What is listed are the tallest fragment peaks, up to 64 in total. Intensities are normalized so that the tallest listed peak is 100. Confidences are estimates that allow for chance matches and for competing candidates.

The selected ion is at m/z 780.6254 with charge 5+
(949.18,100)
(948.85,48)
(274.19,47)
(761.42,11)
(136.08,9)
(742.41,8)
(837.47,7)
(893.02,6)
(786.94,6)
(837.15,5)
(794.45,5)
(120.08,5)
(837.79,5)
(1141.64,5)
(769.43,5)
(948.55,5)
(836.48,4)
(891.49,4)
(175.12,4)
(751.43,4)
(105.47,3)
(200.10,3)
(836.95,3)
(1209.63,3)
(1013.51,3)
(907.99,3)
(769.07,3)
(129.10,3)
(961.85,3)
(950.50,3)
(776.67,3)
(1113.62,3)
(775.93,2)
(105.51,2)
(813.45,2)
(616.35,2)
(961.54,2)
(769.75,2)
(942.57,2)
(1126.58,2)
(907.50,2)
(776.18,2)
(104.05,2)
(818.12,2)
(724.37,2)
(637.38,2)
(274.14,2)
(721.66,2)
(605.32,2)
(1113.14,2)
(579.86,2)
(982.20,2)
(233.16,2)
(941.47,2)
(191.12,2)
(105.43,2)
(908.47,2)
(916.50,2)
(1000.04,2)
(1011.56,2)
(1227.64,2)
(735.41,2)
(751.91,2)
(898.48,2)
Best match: AQLVSHVYDLTYGAVGPEDVLVALDDSIVRGTTLRR
Probability correct: 45%
Close rivals: AQLVSHVYDLTYGAVGPEDVLVAIDDSIVRGTTLRR (45%)
Mass alone cannot separate the I and L versions.
Precursor neutral mass: 3898.091 Da
Peaks accounted for for the leading candidate: Imm-Y at 136.08, y1 at 175.12, b2 at 200.10, y10(2+) at 579.86, b11-18(2+) at 605.32, y11(2+) at 637.38, b13(2+) at 724.37, b7 at 735.41, y20(3+) at 742.41, y13(2+) at 751.43, y21(3+) at 761.42, y14(2+) at 786.94, y22(3+) at 794.45, y23(3+) at 818.12, y15(2+) at 836.48, y25(3+) at 891.49, y16(2+) at 893.02, b8 at 898.48, y17(2+) at 942.57, b9 at 1013.51, y20(2+) at 1113.14, b10 at 1126.58, y21(2+) at 1141.64, b11-18 at 1209.63, b11 at 1227.64

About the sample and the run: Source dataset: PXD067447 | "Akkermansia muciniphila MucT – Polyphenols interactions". Sample from Akkermansia muciniphila ATCC BAA-835. Experimental condition: strain: MucT (ATCC BAA-835); material: cells; medium: basal medium; treatment: vehicle control; time: 12 h. The proteins had been digested by trypsin. Spectra were acquired by HCD fragmentation; the instrument was Orbitrap Exploris 480.